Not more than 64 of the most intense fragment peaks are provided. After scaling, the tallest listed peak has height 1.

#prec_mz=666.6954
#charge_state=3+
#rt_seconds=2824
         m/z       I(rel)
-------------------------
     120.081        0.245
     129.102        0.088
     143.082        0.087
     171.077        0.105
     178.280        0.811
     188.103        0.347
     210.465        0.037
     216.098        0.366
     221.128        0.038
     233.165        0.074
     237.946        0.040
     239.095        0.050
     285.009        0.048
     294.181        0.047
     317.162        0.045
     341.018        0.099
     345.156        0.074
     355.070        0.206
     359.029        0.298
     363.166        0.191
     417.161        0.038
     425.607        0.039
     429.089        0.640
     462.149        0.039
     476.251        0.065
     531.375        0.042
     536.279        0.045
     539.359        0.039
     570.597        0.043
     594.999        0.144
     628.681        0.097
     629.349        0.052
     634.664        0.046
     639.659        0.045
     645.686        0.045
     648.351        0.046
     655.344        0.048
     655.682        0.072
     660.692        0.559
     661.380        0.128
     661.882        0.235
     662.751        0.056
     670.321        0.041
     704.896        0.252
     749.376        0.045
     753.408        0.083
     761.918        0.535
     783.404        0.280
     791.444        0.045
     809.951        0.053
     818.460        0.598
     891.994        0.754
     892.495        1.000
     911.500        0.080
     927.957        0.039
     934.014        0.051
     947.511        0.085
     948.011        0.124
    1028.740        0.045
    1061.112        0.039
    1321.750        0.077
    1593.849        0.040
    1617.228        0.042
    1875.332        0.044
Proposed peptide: NTFINSPSLLKPTYQFK
Confidence in the match: 0.99
Also possible: none
Calculated mass: 1997.0622 Da
Precursor error: +1.1 ppm
Bonds covered: 9 of 16
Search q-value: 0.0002
Source protein: Methylenetetrahydrofolate--tRNA-(uracil-5-)-methyltransferase TrmFO (trmFO, P39815)
Taxon: Bacillus subtilis
Measured neutral mass: 1997.064 Da
Stretches of unproven order: P7-L10, P12-Q15, F16-K17
Matched peaks: y15++ isotope = 892.50, y15++ = 891.99, y14++ = 818.46, prec-H2O+++ = 660.69, y13++ = 761.92, b2 = 216.10, a2 = 188.10, y6 = 783.40, y12++ = 704.90, imm F = 120.08, b3 = 363.17, y15+++ = 595.00, y11++ = 661.38, y16+++ = 628.68, y1-H2O = 129.10, y13-NH3++ = 753.41, y7 = 911.50, y11 = 1321.75, b3-H2O = 345.16, b4 = 476.25, y14-NH3++ = 809.95, y2 = 294.18, b12-NH3++ = 648.35, PSLLK internal = 539.36

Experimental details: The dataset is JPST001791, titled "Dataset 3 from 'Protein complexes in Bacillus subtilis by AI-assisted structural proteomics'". organism=Bacillus subtilis subsp. subtilis str. 168. Protease for the digest: trypsin. Mass spectrometer used: Orbitrap Fusion Lumos.